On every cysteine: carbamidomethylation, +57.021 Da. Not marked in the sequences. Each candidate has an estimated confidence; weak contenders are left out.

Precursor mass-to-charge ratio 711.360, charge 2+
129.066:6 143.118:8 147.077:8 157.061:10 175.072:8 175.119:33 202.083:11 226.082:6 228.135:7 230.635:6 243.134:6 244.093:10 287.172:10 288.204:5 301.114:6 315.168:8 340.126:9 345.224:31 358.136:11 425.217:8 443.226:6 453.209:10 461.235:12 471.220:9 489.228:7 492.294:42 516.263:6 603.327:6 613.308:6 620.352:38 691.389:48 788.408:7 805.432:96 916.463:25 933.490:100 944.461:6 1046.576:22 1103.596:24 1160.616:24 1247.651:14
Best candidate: SSSGGLQNAQFGIR, probability 0.99
Mods: none | Cleavages seen: 12 of 13 | Taxon: Homo sapiens | Neutral mass: 1420.705 Da | Stretches of unproven order: none
Labelled peaks: 175.119 = y(1), 288.204 = y(2), 345.224 = y(3), 492.294 = y(4), 620.352 = y(5), 691.389 = y(6), 805.432 = y(7), 933.490 = y(8), 1046.576 = y(9), 1103.596 = y(10), 1160.616 = y(11), 1247.651 = y(12), 175.072 = b(2), 489.228 = b(6), 603.327 = y(5)-17, 788.408 = y(7)-17, 916.463 = y(8)-17, 157.061 = b(2)-18, 244.093 = b(3)-18, 301.114 = b(4)-18, 358.136 = b(5)-18, 471.220 = b(6)-18, 147.077 = a(2), 461.235 = a(6), 202.083 = internal-SGG, 228.135 = internal-GGL, 315.168 = internal-SGGL

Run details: Sample species: Homo sapiens. Fragmentation was done with HCD.